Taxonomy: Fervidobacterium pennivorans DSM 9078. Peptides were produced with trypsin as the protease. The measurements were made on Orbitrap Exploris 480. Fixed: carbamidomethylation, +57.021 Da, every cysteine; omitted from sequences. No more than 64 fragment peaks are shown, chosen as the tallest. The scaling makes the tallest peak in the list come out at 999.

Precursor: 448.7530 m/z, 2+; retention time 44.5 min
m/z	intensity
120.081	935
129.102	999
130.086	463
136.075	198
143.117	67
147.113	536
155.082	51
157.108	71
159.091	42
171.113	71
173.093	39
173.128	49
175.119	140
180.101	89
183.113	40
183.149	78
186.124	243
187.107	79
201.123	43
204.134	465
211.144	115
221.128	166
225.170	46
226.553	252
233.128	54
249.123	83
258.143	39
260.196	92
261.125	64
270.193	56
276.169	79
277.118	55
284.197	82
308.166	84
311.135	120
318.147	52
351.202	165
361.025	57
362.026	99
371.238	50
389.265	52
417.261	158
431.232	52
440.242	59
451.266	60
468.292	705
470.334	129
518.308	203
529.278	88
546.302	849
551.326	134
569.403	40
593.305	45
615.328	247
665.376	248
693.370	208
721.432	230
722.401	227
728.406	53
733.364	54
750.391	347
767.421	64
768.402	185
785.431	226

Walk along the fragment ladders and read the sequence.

Precursor: m/z 448.7530; charge: 2+; neutral mass: 895.491 Da.

Take water plus a proton (19.018) as the start and read the y series from the C-terminus:
y1 147.113: +128.095 = K
y2 204.134: +57.021 = G
y3 351.202: +147.068 = F
Remaining mass between the last y ion and MH+: 545.30 = an unread stretch

b ladder, read from the N-terminal end, beginning with a proton (1.007):
b2 270.193: +269.186 = a gap that may be L/I + R (this step gives no order)
b3 417.261: +147.068 = F
b4 546.302: +129.041 = E
b5 693.370: +147.068 = F
b6 750.391: +57.021 = G
Final b -> MH+ less water: 128.10 = K

Result: {269.186}FEFGK, incomplete where a mass is shown.

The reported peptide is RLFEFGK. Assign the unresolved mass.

269.186: RL, 269.185 by calculation
Peptide mass: 895.492 Da (calculated).

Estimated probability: 99%
Ions assigned:
y1-H2O 129.102
F immonium 120.081
b4 546.302
y1 147.113
y2 204.134
y1-NH3 130.086
b6 750.391
a5 665.376
y2-H2O 186.124
a6 722.401
b5 693.370
a4 518.308
y3 351.202
b3 417.261
b4-NH3 529.278
internal FE-CO 249.123
y2-NH3 187.107
parent-NH3^2+ 440.242
b2 270.193
internal FE 277.118
b6-NH3 733.364
a3 389.265